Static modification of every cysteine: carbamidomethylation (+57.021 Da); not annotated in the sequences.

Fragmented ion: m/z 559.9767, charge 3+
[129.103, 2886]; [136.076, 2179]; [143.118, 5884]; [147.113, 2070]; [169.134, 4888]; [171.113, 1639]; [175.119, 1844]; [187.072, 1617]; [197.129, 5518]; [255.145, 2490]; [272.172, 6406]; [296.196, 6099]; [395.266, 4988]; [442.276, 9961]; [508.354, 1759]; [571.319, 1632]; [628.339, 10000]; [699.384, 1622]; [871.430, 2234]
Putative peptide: GLPVVVIEGDAGEGIPR (85%); else GIPVVVIEGDAGEGIPR (10%)
Chemical formula: C74H124N20O24; Calculated monoisotopic mass: 1676.9097 Da; Precursor error: -0.9 ppm; Bond coverage: 8 of 16; Neutral mass: 1676.908 Da
Peak assignments, taking the likeliest candidate:
143.118,a2
169.134,int(PV-CO)
171.113,b2
175.119,y1
187.072,int(EG)
197.129,int(PV)
255.145,y2-NH3
272.172,y2
296.196,int(PVV)
395.266,int(PVVV)
442.276,y4
571.319,y5
628.339,y6
699.384,y7
871.430,y9

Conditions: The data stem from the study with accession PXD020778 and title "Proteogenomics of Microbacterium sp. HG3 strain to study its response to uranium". Sampled organism(s): Microbacterium sp. Conditions of this sample: strain: HG3. For digestion, trypsin was used. For these measurements the instrument was Q Exactive HF.